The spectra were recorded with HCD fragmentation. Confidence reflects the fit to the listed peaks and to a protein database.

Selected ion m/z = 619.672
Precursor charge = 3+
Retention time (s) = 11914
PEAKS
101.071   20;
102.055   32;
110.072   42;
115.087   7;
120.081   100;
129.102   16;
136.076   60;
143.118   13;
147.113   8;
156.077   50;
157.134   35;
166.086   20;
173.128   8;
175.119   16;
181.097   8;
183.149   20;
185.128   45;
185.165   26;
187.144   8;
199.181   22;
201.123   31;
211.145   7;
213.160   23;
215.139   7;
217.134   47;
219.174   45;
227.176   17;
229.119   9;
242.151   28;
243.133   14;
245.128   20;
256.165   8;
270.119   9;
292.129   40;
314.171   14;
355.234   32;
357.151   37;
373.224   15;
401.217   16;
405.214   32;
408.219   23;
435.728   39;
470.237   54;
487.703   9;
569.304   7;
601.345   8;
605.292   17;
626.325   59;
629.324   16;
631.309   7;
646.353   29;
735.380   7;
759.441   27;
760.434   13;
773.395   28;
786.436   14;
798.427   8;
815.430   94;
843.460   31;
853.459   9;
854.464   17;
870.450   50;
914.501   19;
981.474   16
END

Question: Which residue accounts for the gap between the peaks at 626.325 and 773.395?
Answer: The spacing of 147.070 matches phenylalanine (F), whose residue mass is 147.068.

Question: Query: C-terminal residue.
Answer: The residue is histidine (H).

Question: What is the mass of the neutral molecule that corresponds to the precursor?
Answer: Take the m/z, subtract 1.00728, multiply what remains by 3, and you get 1855.994 Da.

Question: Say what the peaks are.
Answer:
120.081	immonium F
136.076	immonium Y
626.325	y6+
470.237	y4+
870.450	y8+
156.077	y1+
217.134	internal-PF-CO
110.072	immonium H
292.129	b2+
435.728	y8++
357.151	y3+
102.055	immonium E
355.234	internal-QLL
405.214	b3+
201.123	internal-IS
646.353	b5+
773.395	y7+
242.151	internal-QL
759.441	b6+
185.165	internal-LV-CO
213.160	internal-LV
199.181	internal-LL-CO
245.128	internal-PF
101.071	immonium Q
227.176	internal-LL
629.324	b5-NH3+
401.217	internal-PFGV
981.474	y9-H2O+
229.119	internal-VE
270.119	y2+
173.128	internal-IS-CO
569.304	y5+

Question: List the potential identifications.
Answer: YQLLQLVEPFGVISNH
Assignment confidence: 0.99
Also possible: none

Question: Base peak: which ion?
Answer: What appears at m/z 120.081 is immonium F, namely the immonium ion of phenylalanine.

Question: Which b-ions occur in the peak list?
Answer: b2, b3, b5 and b6.